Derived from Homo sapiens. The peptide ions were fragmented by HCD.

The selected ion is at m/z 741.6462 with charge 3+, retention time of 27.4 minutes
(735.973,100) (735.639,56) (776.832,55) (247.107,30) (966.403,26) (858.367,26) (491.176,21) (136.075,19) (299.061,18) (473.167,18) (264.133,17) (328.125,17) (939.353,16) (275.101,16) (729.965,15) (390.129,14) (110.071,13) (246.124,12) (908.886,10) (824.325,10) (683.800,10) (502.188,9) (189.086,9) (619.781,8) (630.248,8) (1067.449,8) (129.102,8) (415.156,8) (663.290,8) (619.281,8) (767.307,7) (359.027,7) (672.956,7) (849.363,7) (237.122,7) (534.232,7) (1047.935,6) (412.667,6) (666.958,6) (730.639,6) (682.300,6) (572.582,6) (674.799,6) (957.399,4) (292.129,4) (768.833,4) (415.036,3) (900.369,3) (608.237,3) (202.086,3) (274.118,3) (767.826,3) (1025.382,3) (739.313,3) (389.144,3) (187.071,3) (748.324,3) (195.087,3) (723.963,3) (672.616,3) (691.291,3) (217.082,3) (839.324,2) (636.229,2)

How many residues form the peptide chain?
It contains 20 residues.

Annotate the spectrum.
[(735.973, "precursor-NH3^3"), (735.639, "precursor-H2O^3"), (776.832, "y15^2"), (966.403, "y18^2"), (858.367, "y16^2"), (491.176, "b4-NH3"), (136.075, "imm. Y"), (264.133, "a2"), (328.125, "y3"), (939.353, "y9"), (275.101, "b2-NH3"), (390.129, "b3-NH3"), (110.071, "imm. H"), (908.886, "y17^2"), (824.325, "y8"), (683.800, "y13^2"), (502.188, "y5"), (189.086, "internal DT-CO"), (619.781, "y12^2+i"), (630.248, "y6"), (1067.449, "y10"), (415.156, "y4"), (619.281, "y12^2"), (767.307, "y7"), (849.363, "y16-H2O^2"), (534.232, "y10^2"), (1047.935, "y19^2"), (412.667, "y8^2"), (674.799, "y13-H2O^2"), (957.399, "y18-H2O^2"), (292.129, "b2"), (900.369, "y17-NH3^2"), (274.118, "b2-H2O"), (767.826, "y15-H2O^2"), (1025.382, "b9-H2O"), (739.313, "y14-H2O^2"), (389.144, "b3-H2O"), (187.071, "internal GE"), (748.324, "y14^2"), (195.087, "internal GH"), (217.082, "internal DT"), (839.324, "b7-H2O")]

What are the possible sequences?
QYDTYGEEGLKDGHQSSHGD
Conf.: confident, 99%
Not ruled out: nothing close

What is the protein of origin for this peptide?
DnaJ homolog subfamily B member 11 (DNAJB11, Q9UBS4), residues 85 to 104.

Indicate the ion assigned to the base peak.
The ion observed at m/z 735.973 is precursor-NH3^3. It represents the whole peptide after loss of ammonia.

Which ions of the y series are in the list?
y3, y4, y5, y6, y7, y8, y9, y10, y12, y13, y14, y15, y16, y17, y18 and y19.

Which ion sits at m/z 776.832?
m/z 776.832, ion y15^2, the last 15 residues (GEEGLKDGHQSSHGD), charge 2+.